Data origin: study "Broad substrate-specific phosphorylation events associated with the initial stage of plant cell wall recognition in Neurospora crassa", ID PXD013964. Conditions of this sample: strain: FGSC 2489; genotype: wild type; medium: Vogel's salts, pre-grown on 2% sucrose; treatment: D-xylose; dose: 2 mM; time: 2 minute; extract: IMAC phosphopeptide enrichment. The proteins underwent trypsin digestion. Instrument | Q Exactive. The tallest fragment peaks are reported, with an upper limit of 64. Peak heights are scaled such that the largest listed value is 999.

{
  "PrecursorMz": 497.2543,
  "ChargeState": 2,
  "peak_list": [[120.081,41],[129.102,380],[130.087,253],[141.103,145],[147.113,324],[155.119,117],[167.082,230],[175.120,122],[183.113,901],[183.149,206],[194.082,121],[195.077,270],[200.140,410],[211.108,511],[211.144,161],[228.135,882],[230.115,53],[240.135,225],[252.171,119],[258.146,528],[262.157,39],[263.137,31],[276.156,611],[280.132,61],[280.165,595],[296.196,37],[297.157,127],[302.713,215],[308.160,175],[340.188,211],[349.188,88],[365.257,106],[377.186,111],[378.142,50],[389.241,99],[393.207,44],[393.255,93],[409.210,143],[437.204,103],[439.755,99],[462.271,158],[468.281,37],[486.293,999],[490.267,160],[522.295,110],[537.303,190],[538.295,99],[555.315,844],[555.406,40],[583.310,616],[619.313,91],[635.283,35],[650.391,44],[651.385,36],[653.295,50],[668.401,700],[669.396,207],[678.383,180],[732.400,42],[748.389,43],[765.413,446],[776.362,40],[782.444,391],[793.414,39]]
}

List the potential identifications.
LNIS[Phospho]PIEK
Estimated probability: 99%

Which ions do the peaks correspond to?
147.113 (y1+) | 276.156 (y2+) | 389.241 (y3+) | 486.293 (y4+) | 653.295 (y5+) | 228.135 (b2+) | 129.102 (y1-H2O+) | 130.087 (y1-NH3+) | 258.146 (y2-H2O+) | 468.281 (y4-H2O+) | 555.315 (y5-H3PO4+) | 635.283 (y5-H2O+) | 668.401 (y6-H3PO4+) | 782.444 (y7-H3PO4+) | 211.108 (b2-NH3+) | 200.140 (a2+) | 183.149 (internal PI-CO) | 211.144 (internal PI) | 340.188 (internal PIE) | 378.142 (internal IS[Phospho]P)

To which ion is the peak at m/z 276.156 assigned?
m/z 276.156 is assigned as y2+, that is, the last 2 residues (EK), charge 1+.

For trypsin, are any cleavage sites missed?
Zero missed sites.